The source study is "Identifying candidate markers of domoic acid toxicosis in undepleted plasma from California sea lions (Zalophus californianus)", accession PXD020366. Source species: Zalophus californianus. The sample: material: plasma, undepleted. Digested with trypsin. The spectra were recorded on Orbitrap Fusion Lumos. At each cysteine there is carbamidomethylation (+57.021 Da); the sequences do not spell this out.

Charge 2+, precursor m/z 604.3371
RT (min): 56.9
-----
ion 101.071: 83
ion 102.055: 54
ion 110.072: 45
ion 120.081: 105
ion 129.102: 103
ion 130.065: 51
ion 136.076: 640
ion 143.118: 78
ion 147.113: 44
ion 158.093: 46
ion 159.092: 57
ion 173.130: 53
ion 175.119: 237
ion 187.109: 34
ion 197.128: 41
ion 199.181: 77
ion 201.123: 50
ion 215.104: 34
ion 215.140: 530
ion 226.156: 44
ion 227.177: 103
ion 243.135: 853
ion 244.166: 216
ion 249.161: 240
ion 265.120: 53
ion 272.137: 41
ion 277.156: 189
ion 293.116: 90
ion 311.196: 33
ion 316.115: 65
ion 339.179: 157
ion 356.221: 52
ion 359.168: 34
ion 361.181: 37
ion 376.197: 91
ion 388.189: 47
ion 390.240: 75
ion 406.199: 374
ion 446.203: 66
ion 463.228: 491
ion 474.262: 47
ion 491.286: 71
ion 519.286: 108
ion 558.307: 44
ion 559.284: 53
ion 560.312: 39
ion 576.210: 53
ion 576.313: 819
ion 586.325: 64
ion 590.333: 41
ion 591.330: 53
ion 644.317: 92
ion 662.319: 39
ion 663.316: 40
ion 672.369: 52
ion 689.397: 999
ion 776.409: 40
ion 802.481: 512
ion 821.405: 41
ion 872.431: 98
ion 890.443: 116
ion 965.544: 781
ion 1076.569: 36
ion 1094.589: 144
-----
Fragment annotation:
175.12 → y1
376.20 → y3
463.23 → y4
576.31 → y5
689.40 → y6
802.48 → y7
965.54 → y8
1094.59 → y9
243.14 → b2
406.20 → b3
519.29 → b4
158.09 → y1-NH3
272.14 → y2-NH3
359.17 → y3-NH3
446.20 → y4-NH3
558.31 → y5-H2O
559.28 → y5-NH3
672.37 → y6-NH3
1076.57 → y9-H2O
388.19 → b3-H2O
215.14 → a2
491.29 → a4
173.13 → internal LS-CO
199.18 → internal LL-CO
201.12 → internal LS
227.18 → internal LL
249.16 → internal YL-CO
265.12 → internal EY-CO
277.16 → internal YL
293.12 → internal EY
390.24 → internal YLL
102.06 → immonium E
136.08 → immonium Y
Peptide matches:
  LEYLLLSSNR (near certain, 99%)
Theoretical neutral mass: 1206.6608 Da
Mass error: -1.0 ppm
Share of listed intensity explained: 80%
Backbone bonds with an ion: 8 of 9
Protein: Insulin-like growth factor-binding protein complex acid labile subunit (IGFALS, A0A6J2ELT7)
Protein positions: 510-519
Species: Zalophus californianus